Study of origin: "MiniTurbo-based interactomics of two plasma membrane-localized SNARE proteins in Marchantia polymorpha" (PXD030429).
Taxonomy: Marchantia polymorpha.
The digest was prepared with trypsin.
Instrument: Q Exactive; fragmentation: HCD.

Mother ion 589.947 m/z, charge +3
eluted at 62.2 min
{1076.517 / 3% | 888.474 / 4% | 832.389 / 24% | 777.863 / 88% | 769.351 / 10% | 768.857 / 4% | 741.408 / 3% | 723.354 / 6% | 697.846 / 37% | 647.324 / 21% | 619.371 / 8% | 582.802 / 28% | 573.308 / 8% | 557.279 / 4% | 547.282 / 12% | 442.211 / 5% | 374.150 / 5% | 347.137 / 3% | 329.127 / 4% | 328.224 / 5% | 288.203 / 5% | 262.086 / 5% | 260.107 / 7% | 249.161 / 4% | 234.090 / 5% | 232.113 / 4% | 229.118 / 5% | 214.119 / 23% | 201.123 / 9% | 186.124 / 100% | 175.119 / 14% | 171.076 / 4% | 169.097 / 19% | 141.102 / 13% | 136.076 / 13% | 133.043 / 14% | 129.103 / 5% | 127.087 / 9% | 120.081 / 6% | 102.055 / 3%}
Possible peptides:
1. NVC(cam)TEAGMFAIRNER, fairly confident
Elemental formula: C72H118N24O24S2 | Calculated mass: 1766.8192 Da | Observed mass: 1766.819 Da
Fragment ions: 102.055 is immonium E; 120.081 is immonium F; 133.043 is immonium C(cam); 175.119 is y1; 186.124 is a2; 214.119 is b2; 232.113 is VC(cam)-CO internal; 234.090 is C(cam)T-CO internal; 260.107 is VC(cam) internal; 262.086 is C(cam)T internal; 374.150 is b3; 547.282 is y9++; 557.279 is y4-NH3; 582.802 is y10++; 647.324 is y11++; 697.846 is y12++; 741.408 is y6-NH3; 768.857 is y13-H2O++; 769.351 is y13-NH3++; 777.863 is y13++; 888.474 is y7-NH3